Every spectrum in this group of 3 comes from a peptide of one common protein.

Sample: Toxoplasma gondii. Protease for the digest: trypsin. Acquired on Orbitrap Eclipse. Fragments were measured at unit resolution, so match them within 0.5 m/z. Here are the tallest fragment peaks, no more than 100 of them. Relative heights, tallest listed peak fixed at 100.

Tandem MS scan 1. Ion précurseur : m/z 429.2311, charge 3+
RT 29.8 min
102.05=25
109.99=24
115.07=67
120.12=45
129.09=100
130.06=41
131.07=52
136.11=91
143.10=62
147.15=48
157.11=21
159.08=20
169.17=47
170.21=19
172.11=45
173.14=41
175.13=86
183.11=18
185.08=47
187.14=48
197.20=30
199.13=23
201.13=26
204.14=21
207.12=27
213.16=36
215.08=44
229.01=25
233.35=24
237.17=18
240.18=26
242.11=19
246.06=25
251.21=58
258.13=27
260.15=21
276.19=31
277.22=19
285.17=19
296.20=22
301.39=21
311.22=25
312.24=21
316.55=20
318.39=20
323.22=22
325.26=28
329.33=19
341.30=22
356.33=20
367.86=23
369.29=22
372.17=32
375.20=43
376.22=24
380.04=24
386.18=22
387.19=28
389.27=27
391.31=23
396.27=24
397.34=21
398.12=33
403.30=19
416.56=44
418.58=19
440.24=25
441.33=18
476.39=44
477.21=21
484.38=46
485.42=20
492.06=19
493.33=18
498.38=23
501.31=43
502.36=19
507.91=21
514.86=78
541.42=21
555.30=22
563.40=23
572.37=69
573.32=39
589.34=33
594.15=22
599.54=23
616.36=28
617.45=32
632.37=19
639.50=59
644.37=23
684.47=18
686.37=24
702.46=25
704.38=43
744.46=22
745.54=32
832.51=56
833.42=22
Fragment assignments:
115.07 → a2
143.10 → b2
157.11 → y1-H2O
175.13 → y1
258.13 → b3
375.20 → y3
476.39 → y4
492.06 → b10^2
514.86 → y9^2
572.37 → y10^2
589.34 → y5
704.38 → y6
832.51 → y7
833.42 → y7 iso1
ID: AADPVKDLTAER 99%

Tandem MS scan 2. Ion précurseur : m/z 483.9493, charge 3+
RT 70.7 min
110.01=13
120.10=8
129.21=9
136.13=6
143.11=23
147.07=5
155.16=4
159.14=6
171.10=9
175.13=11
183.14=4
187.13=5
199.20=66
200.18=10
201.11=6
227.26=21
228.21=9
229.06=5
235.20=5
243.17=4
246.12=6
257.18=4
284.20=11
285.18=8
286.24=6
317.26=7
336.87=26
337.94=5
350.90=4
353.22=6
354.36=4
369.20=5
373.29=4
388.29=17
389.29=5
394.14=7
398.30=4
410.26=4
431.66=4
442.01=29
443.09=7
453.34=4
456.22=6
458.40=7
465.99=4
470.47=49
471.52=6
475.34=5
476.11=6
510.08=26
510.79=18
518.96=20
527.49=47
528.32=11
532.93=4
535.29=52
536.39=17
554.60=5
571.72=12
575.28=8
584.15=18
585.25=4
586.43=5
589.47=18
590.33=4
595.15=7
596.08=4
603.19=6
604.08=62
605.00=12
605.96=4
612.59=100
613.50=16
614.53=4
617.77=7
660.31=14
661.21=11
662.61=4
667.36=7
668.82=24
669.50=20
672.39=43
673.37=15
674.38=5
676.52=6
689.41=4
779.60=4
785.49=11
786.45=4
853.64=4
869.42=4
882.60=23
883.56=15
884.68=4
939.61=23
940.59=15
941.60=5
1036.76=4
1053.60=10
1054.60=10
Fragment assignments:
110.01 → Imm-H
120.10 → Imm-F
175.13 → y1
199.20 → a2
227.26 → b2
246.12 → y2
284.20 → b3
317.26 → y3
336.87 → y6^2
388.29 → y4
389.29 → y4 iso1
442.01 → y8^2
458.40 → b9^2
470.47 → y9^2
527.49 → y10^2
535.29 → y5
536.39 → y5 iso1
584.15 → y11^2
612.59 → y12^2
668.82 → y13^2
672.39 → y6
673.37 → y6 iso1
785.49 → y7
786.45 → y7 iso1
882.60 → y8
883.56 → y8 iso1
939.61 → y9
940.59 → y9 iso1
1053.60 → y10
ID: ILGLNGPLHFAAAR 99%

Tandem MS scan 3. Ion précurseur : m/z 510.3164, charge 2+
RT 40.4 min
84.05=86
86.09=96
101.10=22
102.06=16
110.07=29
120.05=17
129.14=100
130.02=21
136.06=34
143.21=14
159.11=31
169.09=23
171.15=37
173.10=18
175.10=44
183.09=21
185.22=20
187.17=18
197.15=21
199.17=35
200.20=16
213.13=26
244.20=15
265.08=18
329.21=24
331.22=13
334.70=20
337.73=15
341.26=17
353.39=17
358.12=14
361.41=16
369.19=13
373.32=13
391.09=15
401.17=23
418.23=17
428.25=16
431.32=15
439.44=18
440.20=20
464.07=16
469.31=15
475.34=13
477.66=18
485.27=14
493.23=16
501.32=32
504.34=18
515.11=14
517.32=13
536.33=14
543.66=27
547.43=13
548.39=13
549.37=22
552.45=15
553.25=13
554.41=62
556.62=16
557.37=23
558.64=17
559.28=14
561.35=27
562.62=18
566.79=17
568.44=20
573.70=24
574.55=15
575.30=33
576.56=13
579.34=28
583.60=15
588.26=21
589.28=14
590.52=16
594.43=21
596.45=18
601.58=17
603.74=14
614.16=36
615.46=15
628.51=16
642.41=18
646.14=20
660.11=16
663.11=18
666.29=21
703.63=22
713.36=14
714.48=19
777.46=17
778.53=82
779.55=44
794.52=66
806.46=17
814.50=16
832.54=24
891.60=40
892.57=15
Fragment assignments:
86.09 → Imm-L/I
101.10 → a1
136.06 → Imm-Y
175.10 → y1
401.17 → y3
501.32 → p-H2O^2
504.34 → b4
615.46 → y5
714.48 → b6-H2O
778.53 → y6
779.55 → y6 iso1
891.60 → y7
892.57 → y7 iso1
ID: KIYVDIIR 98%

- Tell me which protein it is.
  Histone lysine methyltransferase, SET, putative (TGME49_292170, S8F0I2).